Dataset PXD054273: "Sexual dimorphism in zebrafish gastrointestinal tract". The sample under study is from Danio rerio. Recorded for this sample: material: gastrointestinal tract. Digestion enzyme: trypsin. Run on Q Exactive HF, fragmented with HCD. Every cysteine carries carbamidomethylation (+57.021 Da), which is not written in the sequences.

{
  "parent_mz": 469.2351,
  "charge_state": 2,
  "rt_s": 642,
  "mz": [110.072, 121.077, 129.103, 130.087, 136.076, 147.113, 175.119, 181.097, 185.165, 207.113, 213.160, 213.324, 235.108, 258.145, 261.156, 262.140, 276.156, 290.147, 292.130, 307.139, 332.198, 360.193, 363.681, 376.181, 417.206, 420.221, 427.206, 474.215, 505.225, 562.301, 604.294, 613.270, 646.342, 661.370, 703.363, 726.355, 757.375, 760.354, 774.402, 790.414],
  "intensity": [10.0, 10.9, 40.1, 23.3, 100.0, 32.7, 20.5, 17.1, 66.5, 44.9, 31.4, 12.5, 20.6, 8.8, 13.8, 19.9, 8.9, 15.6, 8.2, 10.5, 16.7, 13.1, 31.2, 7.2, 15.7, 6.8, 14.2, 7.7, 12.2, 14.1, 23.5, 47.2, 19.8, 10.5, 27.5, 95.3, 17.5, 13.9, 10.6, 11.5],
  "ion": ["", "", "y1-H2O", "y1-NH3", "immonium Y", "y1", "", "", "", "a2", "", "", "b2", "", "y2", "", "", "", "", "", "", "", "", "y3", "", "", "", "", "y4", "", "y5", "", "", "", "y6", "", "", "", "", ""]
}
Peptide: AYVVEDNK
Reliability: 0.99
Alternatives: none
Mods: none
Precursor mass error: +0.4 ppm
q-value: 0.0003
Protein match: Trafficking protein particle complex subunit 8 isoform X1 (trappc8, A0AA58BSJ9)
Location: 1290-1297
Observed mass: 936.456 Da